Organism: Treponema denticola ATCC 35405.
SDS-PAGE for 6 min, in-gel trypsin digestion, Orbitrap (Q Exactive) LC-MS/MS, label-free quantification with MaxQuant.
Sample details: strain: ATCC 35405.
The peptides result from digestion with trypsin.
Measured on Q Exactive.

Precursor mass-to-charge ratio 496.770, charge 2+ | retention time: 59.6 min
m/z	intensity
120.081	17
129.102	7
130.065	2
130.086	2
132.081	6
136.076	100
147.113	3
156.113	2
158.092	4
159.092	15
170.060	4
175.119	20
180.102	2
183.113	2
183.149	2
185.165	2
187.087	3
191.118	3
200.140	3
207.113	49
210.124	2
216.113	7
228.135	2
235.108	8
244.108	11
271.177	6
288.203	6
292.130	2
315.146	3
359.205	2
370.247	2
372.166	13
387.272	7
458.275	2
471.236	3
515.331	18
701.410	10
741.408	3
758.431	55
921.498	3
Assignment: AYGWQVLR
Estimated probability: 99%
Modified residues: none
Molecular formula: C47H69N13O11
Calculated monoisotopic mass: 991.5240 Da
Explained intensity: 85%
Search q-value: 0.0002
Organism: Treponema denticola
Order not fixed by the main ion series: none
Peak annotations:
mz,ion
136.08,immonium Y
158.09,y1-17
159.09,immonium W
175.12,y1
200.14,internal-QV-28
207.11,a2
216.11,internal-GW-28
228.14,internal-QV
235.11,b2
244.11,internal-GW
271.18,y2-17
288.20,y2
292.13,b3
315.15,internal-WQ
370.25,y3-17
372.17,internal-GWQ
387.27,y3
471.24,internal-GWQV
515.33,y4
701.41,y5
741.41,y6-17
758.43,y6
921.50,y7